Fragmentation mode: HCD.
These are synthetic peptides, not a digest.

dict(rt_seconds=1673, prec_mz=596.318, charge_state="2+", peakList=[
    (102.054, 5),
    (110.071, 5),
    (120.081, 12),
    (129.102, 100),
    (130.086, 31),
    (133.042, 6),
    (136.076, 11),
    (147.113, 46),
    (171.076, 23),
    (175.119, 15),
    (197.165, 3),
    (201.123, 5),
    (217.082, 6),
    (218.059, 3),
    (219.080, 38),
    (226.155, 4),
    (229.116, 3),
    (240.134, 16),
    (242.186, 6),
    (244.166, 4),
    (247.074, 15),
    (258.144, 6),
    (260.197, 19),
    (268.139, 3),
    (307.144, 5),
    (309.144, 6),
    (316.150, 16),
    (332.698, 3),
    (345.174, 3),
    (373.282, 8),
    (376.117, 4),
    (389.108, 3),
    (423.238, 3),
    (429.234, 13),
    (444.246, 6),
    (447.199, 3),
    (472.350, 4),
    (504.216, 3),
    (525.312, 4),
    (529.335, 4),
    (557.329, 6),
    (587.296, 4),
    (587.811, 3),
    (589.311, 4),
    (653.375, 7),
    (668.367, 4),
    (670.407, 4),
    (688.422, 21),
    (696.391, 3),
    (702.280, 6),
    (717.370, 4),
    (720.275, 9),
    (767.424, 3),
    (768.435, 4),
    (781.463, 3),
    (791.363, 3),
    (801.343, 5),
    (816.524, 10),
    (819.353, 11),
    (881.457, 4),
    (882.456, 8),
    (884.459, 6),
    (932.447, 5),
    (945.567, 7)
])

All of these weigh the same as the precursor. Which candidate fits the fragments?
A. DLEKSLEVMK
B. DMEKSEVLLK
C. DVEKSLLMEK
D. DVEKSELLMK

B
Matched ions (b and y): 2 for A, 13 for B, 1 for C and 1 for D.

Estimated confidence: near certain
Assignments:
129.102 → y1-H2O
147.113 → y1
219.080 → a2
130.086 → y1-NH3
688.422 → y6
260.197 → y2
240.134 → int EK-H2O
316.150 → int SEV
247.074 → b2
429.234 → int SEVL
819.353 → b7
816.524 → y7
720.275 → b6
373.282 → y3
945.567 → y8
242.186 → y2-H2O
702.280 → b6-H2O
258.144 → int EK
217.082 → int SE
444.246 → int KSEV
102.054 → immonium E
932.447 → b8
801.343 → b7-H2O
201.123 → int EV-CO
472.350 → y4
670.407 → y6-H2O
376.117 → b3
345.174 → int EKS
229.116 → int EV
791.363 → a7
504.216 → b4
587.811 → prec-NH3^2